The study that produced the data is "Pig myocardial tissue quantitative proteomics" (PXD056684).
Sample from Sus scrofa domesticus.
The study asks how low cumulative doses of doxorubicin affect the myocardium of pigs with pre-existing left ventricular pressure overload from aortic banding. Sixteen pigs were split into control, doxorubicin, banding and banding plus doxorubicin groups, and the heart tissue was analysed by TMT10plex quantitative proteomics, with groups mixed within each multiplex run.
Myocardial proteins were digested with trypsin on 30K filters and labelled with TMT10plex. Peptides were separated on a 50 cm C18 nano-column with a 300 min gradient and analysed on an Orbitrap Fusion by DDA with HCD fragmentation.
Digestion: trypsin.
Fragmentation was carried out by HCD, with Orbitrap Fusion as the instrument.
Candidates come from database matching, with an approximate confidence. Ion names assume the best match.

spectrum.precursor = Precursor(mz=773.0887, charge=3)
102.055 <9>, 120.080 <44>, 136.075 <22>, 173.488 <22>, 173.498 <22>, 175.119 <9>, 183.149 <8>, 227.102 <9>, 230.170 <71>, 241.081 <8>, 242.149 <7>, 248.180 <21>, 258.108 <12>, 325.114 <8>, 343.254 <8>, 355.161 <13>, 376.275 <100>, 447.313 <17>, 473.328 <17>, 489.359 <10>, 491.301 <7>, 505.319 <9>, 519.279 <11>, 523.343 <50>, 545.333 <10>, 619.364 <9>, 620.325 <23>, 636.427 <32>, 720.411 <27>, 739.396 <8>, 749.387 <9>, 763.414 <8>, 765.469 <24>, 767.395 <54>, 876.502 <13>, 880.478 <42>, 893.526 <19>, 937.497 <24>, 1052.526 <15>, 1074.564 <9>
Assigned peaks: [(376.28, "y1"), (230.17, "intact tag"), (767.40, "b5"), (523.34, "y2"), (120.08, "F immonium"), (880.48, "b6"), (636.43, "y3"), (765.47, "y4"), (937.50, "b7"), (620.33, "b4"), (893.53, "y5"), (1052.53, "b8"), (876.50, "y5-NH3"), (258.11, "int QE"), (519.28, "b3"), (749.39, "b5-H2O"), (102.06, "E immonium"), (739.40, "a5"), (242.15, "int IQ")]
Proposed peptide: (+229.16)-MSATFIGN(+0.98)STAIQELFK(+229.16)
Match confidence: 98%
Chemical formula: C99[13C]8H171N21[15N]2O31S
Calculated monoisotopic mass: 2316.2441 Da
Intensity explained: 67%
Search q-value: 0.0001